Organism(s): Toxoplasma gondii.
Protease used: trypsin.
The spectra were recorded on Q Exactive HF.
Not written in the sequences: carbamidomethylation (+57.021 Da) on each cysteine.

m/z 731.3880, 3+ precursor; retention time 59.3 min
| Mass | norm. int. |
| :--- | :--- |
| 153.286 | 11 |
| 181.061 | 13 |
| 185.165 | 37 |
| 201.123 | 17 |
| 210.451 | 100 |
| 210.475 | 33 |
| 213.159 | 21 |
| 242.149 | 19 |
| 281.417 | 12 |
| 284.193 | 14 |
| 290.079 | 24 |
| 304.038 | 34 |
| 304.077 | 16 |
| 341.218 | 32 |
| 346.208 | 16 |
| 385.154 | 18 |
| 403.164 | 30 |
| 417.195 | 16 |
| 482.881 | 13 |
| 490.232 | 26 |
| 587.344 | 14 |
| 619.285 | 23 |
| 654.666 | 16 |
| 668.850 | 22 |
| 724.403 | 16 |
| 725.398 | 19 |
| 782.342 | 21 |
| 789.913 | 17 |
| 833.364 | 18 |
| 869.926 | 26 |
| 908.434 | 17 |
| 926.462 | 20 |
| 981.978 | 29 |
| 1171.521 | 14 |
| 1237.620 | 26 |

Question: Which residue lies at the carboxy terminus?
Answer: That is lysine (K).

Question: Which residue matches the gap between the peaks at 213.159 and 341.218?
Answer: Taking the difference yields 128.059, in agreement with glutamine (Q), residue mass 128.059.

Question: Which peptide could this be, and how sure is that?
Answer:
1. LVQLCELVEQQQHIQAQK | 0.99

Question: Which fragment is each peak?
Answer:
185.165 a2
213.159 b2
341.218 b3
346.208 y3
385.154 int. LCE-H2O
403.164 int. LCE
587.344 y5
668.850 y11++
724.403 y6
725.398 y12++
789.913 y13++
869.926 y14++
926.462 y15++
981.978 y16-NH3++
1237.620 y10

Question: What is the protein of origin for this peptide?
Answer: WD domain, G-beta repeat-containing protein (TGME49_311400, S8GCI0), residues 1540 to 1557.